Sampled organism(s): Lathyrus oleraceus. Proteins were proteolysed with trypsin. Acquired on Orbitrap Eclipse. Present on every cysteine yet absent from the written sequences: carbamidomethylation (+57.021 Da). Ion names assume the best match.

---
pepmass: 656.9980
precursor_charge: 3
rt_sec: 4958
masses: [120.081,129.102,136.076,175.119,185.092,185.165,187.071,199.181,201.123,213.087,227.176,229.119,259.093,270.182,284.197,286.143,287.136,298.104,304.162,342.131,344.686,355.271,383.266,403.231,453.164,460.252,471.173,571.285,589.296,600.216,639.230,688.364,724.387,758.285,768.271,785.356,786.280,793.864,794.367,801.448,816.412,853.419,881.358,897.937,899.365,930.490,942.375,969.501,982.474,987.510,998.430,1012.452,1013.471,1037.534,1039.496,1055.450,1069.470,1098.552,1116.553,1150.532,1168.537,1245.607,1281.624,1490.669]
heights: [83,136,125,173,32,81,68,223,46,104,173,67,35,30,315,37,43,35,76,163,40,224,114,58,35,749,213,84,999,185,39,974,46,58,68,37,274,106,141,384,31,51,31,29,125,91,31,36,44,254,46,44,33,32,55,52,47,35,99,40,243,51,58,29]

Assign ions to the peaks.
175.12: y1+; 304.16: y2+; 403.23: y3+; 460.25: y4+; 589.30: y5+; 688.36: y6+; 344.69: y6++; 801.45: y7+; 930.49: y8+; 987.51: y9+; 1116.55: y10+; 1245.61: y11+; 793.86: y14++; 227.18: b2+; 284.20: b3+; 383.27: b4+; 724.39: b7+; 982.47: b9+; 1039.50: b10+; 1168.54: b11+; 1281.62: b12+; 287.14: y2-NH3+; 571.29: y5-H2O+; 286.14: y5-H2O++; 969.50: y9-H2O+; 1098.55: y10-H2O+; 785.36: y14-NH3++; 1150.53: b11-H2O+; 199.18: a2+; 355.27: a4+; 185.09: PD-CO internal; 187.07: EG internal; 201.12: VE-CO internal; 213.09: PD internal; 229.12: VE internal; 259.09: EE internal; 270.18: LGV internal; 342.13: PDE internal; 471.17: PDEE internal; 600.22: PDEEE internal; 794.37: y14++ isotope

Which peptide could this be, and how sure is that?
1. ILGVPDEEEGEIVEGVER - 0.99